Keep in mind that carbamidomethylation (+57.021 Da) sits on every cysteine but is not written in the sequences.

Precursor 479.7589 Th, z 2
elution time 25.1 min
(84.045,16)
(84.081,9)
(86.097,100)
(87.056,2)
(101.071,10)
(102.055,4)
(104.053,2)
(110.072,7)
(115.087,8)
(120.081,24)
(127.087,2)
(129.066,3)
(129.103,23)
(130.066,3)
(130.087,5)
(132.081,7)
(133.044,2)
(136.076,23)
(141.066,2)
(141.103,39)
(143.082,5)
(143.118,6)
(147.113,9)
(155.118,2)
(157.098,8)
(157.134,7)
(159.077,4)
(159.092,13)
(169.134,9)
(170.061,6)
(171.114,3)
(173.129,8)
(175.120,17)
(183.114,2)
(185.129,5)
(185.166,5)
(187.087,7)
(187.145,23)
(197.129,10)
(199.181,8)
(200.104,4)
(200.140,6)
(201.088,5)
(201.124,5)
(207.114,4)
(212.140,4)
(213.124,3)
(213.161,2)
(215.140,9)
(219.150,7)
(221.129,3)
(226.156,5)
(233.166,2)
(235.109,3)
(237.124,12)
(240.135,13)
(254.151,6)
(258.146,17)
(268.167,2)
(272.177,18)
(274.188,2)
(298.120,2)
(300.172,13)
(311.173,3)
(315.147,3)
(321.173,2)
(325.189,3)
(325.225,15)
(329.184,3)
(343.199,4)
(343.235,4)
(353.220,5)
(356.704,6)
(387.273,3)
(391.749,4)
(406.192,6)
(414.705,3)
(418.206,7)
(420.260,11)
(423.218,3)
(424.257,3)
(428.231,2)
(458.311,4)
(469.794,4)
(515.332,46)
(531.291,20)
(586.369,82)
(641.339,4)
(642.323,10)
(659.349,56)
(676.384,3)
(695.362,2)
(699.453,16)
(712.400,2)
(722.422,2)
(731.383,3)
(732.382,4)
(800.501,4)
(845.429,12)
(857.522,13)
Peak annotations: 84.045 imm E-H2O, 86.097 imm L/I, 87.056 imm N, 101.071 imm Q, 102.055 imm E, 159.092 imm W, 175.120 y1, 272.177 a2, 300.172 b2, 321.173 y5-H2O^2, 414.705 y6-NH3^2, 418.206 y3, 423.218 y6^2, 428.231 b3, 531.291 y4, 641.339 y5-H2O, 642.323 y5-NH3, 659.349 y5, 845.429 y6
Peptide candidates:
* IWQINER	95%
Modified residues: none
Molecular formula: C43H67N13O12
Calculated mass: 957.5032 Da
Error: +0.0 ppm
Backbone bonds with an ion: 5 of 6
Neutral mass: 957.503 Da
Termini: one end was not made by the enzyme
Order taken from the database: N5-E6

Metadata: Sample details: organism: mouse cecal microbiota; treatment: 100% U-13C glucose labelling; medium: deoxygenated M9 medium with 0.3 g/L sodium thioglycolate; setting: anaerobic incubation. The peptides result from digestion with trypsin. The instrument in this experiment was Orbitrap Fusion Lumos; ions were fragmented by HCD.